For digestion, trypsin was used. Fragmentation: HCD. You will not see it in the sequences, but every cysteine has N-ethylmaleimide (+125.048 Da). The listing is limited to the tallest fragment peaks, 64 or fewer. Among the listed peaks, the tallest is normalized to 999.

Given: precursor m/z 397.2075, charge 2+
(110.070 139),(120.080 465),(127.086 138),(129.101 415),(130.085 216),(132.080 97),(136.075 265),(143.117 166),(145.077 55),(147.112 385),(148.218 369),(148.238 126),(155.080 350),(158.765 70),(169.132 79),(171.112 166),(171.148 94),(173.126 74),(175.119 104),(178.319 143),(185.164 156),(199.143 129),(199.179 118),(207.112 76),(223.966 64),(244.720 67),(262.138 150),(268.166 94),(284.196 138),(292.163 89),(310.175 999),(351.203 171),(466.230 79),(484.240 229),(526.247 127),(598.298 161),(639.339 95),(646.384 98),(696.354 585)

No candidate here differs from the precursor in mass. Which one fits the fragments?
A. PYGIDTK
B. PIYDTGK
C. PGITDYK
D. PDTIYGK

The answer is C. Matched ions (b and y): 2 for A, 2 for B, 8 for C and 2 for D.

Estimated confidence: secure, 98%
Labelled peaks: 147.112 = y1, 310.175 = y2, 526.247 = y4, 639.339 = y5, 696.354 = y6, 155.080 = b2, 268.166 = b3, 484.240 = b5, 129.101 = y1-H2O, 130.085 = y1-NH3, 292.163 = y2-H2O, 351.203 = b4-H2O, 466.230 = b5-H2O, 127.086 = a2, 143.117 = GI-CO internal, 171.112 = GI internal, 136.075 = Imm-Y